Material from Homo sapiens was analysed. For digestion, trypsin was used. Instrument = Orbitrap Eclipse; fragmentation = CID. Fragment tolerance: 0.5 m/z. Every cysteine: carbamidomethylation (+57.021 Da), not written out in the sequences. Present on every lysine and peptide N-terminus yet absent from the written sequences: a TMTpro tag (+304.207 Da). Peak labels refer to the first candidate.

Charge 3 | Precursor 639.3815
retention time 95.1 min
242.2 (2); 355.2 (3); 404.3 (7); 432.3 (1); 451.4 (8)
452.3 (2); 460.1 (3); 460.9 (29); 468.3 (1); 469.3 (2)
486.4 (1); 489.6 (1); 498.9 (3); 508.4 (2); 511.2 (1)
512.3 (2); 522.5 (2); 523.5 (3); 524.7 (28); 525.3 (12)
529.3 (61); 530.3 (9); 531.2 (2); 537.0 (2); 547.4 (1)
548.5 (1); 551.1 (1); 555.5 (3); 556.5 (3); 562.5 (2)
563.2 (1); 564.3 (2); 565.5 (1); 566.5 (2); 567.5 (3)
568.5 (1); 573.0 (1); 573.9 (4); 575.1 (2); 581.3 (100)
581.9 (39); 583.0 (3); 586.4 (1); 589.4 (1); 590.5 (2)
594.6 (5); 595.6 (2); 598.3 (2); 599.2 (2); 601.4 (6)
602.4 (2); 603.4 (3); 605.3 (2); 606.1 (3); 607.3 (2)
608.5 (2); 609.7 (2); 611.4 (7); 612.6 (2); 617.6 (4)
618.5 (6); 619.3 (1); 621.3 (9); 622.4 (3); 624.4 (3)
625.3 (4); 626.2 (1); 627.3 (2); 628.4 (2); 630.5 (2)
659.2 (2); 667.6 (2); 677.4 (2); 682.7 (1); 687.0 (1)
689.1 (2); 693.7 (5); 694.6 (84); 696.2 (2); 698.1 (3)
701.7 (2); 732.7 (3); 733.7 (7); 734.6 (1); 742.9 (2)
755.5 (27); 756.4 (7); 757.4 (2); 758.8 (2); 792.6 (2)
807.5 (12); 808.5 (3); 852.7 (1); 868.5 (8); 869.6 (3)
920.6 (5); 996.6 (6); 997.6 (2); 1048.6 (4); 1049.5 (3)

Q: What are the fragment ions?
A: y4 at 529.3 | y6 at 755.5 | y7 at 868.5 | y8 at 996.6 | y8(2+) at 498.9 | y9(2+) at 555.5 | b4 at 807.5 | b5 at 920.6 | b5(2+) at 460.9 | b6 at 1048.6 | b6(2+) at 524.7 | b7(2+) at 581.3 | b9(2+) at 694.6 | b10(2+) at 742.9 | y5-H2O at 624.4 | y5-NH3 at 625.3 | b3-NH3 at 677.4 | y4+i at 530.3 | y5-NH3+i at 626.2 | y6+i at 756.4 | b4+i at 808.5 | y7+i at 869.6 | y8+i at 997.6 | b6+i at 1049.5

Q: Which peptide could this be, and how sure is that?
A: NFQIIQLIIPQER
Confidence: confident

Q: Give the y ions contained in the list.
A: y4, y6, y7, y8 and y9.

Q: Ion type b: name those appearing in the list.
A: b4, b5, b6, b7, b9 and b10.

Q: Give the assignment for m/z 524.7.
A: The signal at m/z 524.7 is annotated b6(2+): the first 6 residues (NFQIIQ), charge 2+.